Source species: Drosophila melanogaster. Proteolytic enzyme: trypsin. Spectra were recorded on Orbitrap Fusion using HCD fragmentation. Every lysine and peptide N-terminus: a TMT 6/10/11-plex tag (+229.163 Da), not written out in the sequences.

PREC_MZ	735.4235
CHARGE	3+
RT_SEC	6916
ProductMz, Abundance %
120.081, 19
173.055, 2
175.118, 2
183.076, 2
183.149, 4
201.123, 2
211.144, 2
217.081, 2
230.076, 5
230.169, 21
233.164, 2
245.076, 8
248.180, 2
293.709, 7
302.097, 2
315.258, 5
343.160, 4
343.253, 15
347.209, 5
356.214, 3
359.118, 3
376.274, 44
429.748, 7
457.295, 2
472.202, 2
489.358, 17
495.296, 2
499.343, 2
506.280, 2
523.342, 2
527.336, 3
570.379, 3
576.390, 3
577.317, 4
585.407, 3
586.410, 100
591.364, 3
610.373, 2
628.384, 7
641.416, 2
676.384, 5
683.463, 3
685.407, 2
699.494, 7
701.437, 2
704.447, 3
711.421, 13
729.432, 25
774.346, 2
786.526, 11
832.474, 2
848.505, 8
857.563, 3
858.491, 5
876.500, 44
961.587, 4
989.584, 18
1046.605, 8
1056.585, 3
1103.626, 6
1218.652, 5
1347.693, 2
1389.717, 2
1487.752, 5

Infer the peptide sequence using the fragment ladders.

Precursor (3+) at m/z 735.4235: neutral mass 2203.249 Da.

We read the y series from the C-terminus, starting from water plus a proton (19.018):
y1 376.274: +357.256 = K(+229.16)
y2 489.358: +113.084 = L/I
y3 586.410: +97.052 = P
y4 699.494: +113.084 = L/I
y5 786.526: +87.032 = S
y6 857.563: +71.037 = A
From: last y ion; to: whole peptide (MH+); difference: 1346.69 = residues left unassigned

Here is the b series, read from the N-terminus and starting from a proton (1.007):
b1 343.253: +342.246 = L/I with the terminal +229.16
b3 527.336: +184.083 = a gap, perhaps P + S
b4 628.384: +101.048 = T
b5 729.432: +101.048 = T
b6 876.500: +147.068 = F
b7 989.584: +113.084 = L/I
b8 1046.605: +57.021 = G
b9 1103.626: +57.021 = G
b10 1218.652: +115.026 = D
b11 1347.693: +129.041 = E

These singly charged ions give only part of the sequence: L[gap 184.083]TTFLGGDEASLPLK. Mass does not tell L from I, so L stands for either.

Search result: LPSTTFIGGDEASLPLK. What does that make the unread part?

PS accounts for the 184.083 gap (calc. 184.085).
Peptide mass: 2203.251 Da (calculated).

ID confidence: high, 99%
Fragment assignments: 120.081 (immonium F), 173.055 (internal-GD), 183.149 (internal-LP-CO), 201.123 (internal-SL), 211.144 (internal-LP), 217.081 (internal-DE-CO), 230.076 (internal-GGD), 230.169 (whole tag), 245.076 (internal-DE), 293.709 (y_3++), 302.097 (internal-GDE), 315.258 (a_1+), 343.160 (internal-IGGD), 343.253 (b_1+), 359.118 (internal-GGDE), 376.274 (y_1+), 489.358 (y_2+), 499.343 (a_3+), 527.336 (b_3+), 586.410 (y_3+), 610.373 (b_4-H2O+), 628.384 (b_4+), 699.494 (y_4+), 701.437 (a_5+), 711.421 (b_5-H2O+), 729.432 (b_5+), 786.526 (y_5+), 848.505 (a_6+), 857.563 (y_6+), 858.491 (b_6-H2O+), 876.500 (b_6+), 961.587 (a_7+), 989.584 (b_7+), 1046.605 (b_8+), 1103.626 (b_9+), 1218.652 (b_10+), 1347.693 (b_11+), 1487.752 (b_13-H2O+)
Another precursor seems to contribute: NILLGGSGDFADIQSIK (3+), giving 457.295 (b_2+), 570.379 (b_3+), 576.390 (y_3+), 683.463 (b_4+), 704.447 (y_4+), 1056.585 (b_9+), 1389.717 (b_12+)